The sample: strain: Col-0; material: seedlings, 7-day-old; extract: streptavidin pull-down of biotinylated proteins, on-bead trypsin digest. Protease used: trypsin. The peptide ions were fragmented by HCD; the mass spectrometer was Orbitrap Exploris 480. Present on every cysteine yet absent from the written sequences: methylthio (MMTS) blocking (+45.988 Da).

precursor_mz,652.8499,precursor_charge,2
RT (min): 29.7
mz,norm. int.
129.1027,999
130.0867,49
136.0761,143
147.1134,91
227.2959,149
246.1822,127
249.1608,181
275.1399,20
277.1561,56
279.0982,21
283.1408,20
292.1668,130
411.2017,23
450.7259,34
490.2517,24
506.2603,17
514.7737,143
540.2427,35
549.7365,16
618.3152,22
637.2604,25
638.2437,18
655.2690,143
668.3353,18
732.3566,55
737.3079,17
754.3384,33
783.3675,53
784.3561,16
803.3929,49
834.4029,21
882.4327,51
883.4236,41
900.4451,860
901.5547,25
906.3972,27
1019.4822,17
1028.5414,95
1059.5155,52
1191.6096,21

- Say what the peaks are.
  y1+ at 147.1134, y2+ at 246.1822, y4+ at 490.2517, y5+ at 618.3152, y6+ at 732.3566, y7+ at 803.3929, y8+ at 900.4451, y8++ at 450.7259, y9+ at 1028.5414, y9++ at 514.7737, y10+ at 1191.6096, b2+ at 277.1561, b9+ at 1059.5155, y1-H2O+ at 129.1027, y1-NH3+ at 130.0867, y8-H2O+ at 882.4327, y8-NH3+ at 883.4236, y9-NH3++ at 506.2603, a2+ at 249.1608, int. PAN at 283.1408, int. YK at 292.1668, int. PANQ at 411.2017, int. PANQE at 540.2427, int. PANQED at 655.2690, immonium Y at 136.0761

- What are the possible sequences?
  LYKPANQEDVK
Confidence: 0.90

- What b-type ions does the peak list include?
  b2 and b9.

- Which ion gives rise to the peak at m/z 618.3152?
  The identity of the m/z 618.3152 peak is y5+: the last 5 residues (QEDVK), charge 1+.